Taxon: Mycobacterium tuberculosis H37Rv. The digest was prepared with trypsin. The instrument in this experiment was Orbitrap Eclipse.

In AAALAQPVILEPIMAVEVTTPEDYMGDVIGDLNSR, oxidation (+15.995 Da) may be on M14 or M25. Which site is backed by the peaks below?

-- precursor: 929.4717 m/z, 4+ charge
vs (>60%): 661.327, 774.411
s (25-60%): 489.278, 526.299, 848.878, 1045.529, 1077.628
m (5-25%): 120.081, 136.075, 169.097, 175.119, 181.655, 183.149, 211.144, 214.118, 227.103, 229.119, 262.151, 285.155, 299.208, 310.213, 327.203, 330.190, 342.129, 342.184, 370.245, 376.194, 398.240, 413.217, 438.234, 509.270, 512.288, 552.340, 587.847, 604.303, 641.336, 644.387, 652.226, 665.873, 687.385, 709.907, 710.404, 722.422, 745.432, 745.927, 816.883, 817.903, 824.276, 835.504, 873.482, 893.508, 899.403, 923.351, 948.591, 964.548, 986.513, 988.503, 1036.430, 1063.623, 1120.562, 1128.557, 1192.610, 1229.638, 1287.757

There is a fit between y_15^2 at 848.878 and y_16^2 at 899.403 and M25, and none between y_15^2 at 848.878 and y_16^2 at 899.403 and M14. Answer: M25 (AAALAQPVILEPIMAVEVTTPEDYM(+15.99)GDVIGDLNSR).

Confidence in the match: 0.99
Fragment assignments: 175.12: y_1 | 262.15: y_2 | 376.19: y_3 | 489.28: y_4 | 604.30: y_5 | 661.33: y_6 | 774.41: y_7 | 873.48: y_8 | 988.50: y_9 | 1045.53: y_10 | 848.88: y_15^2 | 899.40: y_16^2 | 214.12: b_3 | 327.20: b_4 | 398.24: b_5 | 526.30: b_6 | 722.42: b_8 | 835.50: b_9 | 948.59: b_10 | 1077.63: b_11 | 1287.76: b_13 | 816.88: y_15-CH4SO^2 | 509.27: b_6-NH3 | 299.21: a_4 | 370.25: a_5 | 183.15: int(PI-CO) | 211.14: int(PI) | 227.10: int(EP) | 229.12: int(VE) | 310.21: int(PVI) | 342.13: int(PED) | 342.18: int(PIM) | 512.29: int(PIMAV) | 552.34: int(PVILE) | 641.34: int(PIMAVE) | 652.23: int(PEDYM(+15.99)) | 136.08: immonium Y